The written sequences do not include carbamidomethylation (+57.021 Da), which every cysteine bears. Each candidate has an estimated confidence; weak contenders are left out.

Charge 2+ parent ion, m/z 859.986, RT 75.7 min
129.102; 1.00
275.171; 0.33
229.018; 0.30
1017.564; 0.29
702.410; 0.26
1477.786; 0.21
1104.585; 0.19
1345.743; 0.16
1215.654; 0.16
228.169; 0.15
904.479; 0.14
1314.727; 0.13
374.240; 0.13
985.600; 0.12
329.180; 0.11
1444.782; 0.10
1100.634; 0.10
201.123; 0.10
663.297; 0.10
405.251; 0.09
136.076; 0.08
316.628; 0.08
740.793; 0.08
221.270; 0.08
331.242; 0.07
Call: KIYVDDGLISLQVKQ, probability 0.99
PTMs: none
Theoretical neutral mass: 1717.9614 Da
Explained intensity: 63%
Bond coverage: 10 of 14
Source protein: Pyruvate kinase PKM (PKM, P14618)
Location: 173-187
Taxon: Homo sapiens
Neutral mass: 1717.957 Da
Order not shown by the fragments: K1-I2, G7-L8, L11-Q12, K14-Q15
Identified fragments: 136.076 [immonium Y]; 201.123 [IS internal]; 228.169 [VK internal]; 275.171 [y2]; 329.180 [SLQ internal]; 374.240 [y3]; 405.251 [b3]; 702.410 [y6]; 904.479 [b8]; 985.600 [y9]; 1017.564 [b9]; 1100.634 [y10]; 1104.585 [b10]; 1215.654 [y11]; 1314.727 [y12]; 1345.743 [b12]; 1444.782 [b13]; 1477.786 [y13]

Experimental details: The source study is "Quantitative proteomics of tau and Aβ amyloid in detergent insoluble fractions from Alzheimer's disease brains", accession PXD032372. Derived from Homo sapiens. Experimental condition: material: frontal cortex; clinical group: Alzheimer's disease. The digest was prepared with Lys-N. Fragment spectra were generated by HCD and measured on Orbitrap Eclipse.